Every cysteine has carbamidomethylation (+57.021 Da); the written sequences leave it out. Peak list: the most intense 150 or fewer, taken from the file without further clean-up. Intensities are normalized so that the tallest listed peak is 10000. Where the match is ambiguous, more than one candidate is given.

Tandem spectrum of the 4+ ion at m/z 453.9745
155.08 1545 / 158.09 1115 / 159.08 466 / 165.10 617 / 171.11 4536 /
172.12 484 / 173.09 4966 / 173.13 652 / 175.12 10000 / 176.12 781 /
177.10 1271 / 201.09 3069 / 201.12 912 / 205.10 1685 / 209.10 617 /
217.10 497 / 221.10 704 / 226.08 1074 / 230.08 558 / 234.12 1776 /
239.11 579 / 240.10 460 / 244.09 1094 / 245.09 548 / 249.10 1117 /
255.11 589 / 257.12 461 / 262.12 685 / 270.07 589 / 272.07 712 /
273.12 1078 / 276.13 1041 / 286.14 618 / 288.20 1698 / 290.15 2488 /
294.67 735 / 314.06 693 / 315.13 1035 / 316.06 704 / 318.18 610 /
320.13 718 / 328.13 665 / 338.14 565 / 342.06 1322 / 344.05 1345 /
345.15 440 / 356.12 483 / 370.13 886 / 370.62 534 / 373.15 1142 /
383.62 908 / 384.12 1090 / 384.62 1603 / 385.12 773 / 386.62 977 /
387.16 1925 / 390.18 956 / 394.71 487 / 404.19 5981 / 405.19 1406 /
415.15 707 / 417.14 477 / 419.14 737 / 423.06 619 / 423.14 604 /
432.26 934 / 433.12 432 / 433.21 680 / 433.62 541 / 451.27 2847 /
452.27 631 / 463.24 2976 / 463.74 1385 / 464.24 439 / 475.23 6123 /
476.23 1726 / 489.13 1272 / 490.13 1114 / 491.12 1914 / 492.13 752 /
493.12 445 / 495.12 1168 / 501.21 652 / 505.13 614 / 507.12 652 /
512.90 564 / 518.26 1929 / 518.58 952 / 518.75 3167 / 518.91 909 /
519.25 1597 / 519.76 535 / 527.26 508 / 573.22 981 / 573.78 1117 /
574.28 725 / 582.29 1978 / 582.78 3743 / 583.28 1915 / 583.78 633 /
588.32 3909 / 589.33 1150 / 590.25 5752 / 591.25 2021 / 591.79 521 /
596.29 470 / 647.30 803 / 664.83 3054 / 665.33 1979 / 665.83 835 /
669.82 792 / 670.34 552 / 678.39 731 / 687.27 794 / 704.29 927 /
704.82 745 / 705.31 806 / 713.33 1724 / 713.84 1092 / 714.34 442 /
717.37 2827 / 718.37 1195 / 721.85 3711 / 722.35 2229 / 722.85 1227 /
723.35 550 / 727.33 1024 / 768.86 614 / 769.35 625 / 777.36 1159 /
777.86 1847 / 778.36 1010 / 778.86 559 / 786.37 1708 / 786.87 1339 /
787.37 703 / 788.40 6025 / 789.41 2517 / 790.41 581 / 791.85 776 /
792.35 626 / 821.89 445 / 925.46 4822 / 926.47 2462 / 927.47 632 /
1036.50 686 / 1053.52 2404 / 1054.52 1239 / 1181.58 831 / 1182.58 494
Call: VAAENFQQHAEHYLR (99%)
PTMs: none
Formula: C80H117N25O24
Calculated monoisotopic mass: 1811.8703 Da
Cleavages seen: 13 of 14
From protein: DUF4167 domain-containing protein (SPO2459, Q5LQM9)
Position in protein: 86-100
Observed mass: 1811.869 Da
Order not fixed by the main ion series: V1-A2
Peak identities: 175.12 = y(1); 288.20 = y(2); 451.27 = y(3); 588.32 = y(4); 294.67 = y(4)^2; 717.37 = y(5); 788.40 = y(6); 394.71 = y(6)^2; 925.46 = y(7); 463.24 = y(7)^2; 1053.52 = y(8); 527.26 = y(8)^2; 1181.58 = y(9); 664.83 = y(10)^2; 721.85 = y(11)^2; 786.37 = y(12)^2; 821.89 = y(13)^2; 171.11 = b(2); 158.09 = y(1)-17; 1036.50 = y(8)-17; 518.26 = y(8)-18^2; 518.75 = y(8)-17^2; 582.29 = y(9)-18^2; 582.78 = y(9)-17^2; 713.33 = y(11)-17^2; 777.36 = y(12)-18^2; 777.86 = y(12)-17^2; 173.09 = int. AE-28; 201.09 = int. AE; 209.10 = int. HA; 226.08 = int. EN-18; 234.12 = int. NF-28; 244.09 = int. EN; 257.12 = int. QQ; 262.12 = int. NF; 276.13 = int. FQ; 315.13 = int. AEN; 320.13 = int. HAE-18; 338.14 = int. HAE; 390.18 = int. NFQ; 501.21 = int. AEHY; 172.12 = b(2) iso1; 176.12 = y(1) iso1; 452.27 = y(3) iso1; 463.74 = y(7)^2 iso1; 464.24 = y(7)^2 iso2; 519.25 = y(8)-17^2 iso1; 519.76 = y(8)-17^2 iso2; 583.28 = y(9)-17^2 iso1; 583.78 = y(9)-17^2 iso2; 589.33 = y(4) iso1; 665.33 = y(10)^2 iso1; 665.83 = y(10)^2 iso2; 713.84 = y(11)-17^2 iso1; 714.34 = y(11)-17^2 iso2; 718.37 = y(5) iso1; 722.35 = y(11)^2 iso1; 722.85 = y(11)^2 iso2; 723.35 = y(11)^2 iso3; 778.36 = y(12)-17^2 iso1; 778.86 = y(12)-17^2 iso2; 786.87 = y(12)^2 iso1; 787.37 = y(12)^2 iso2; 789.41 = y(6) iso1; 790.41 = y(6) iso2; 926.47 = y(7) iso1; 927.47 = y(7) iso2; 1054.52 = y(8) iso1; 1182.58 = y(9) iso1

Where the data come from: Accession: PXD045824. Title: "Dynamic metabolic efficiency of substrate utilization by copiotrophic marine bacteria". Species listed for the study: Alteromonas macleodii and Ruegeria pomeroyi DSS-3. Enzyme: trypsin. Measurements were performed with Orbitrap Fusion as the instrument.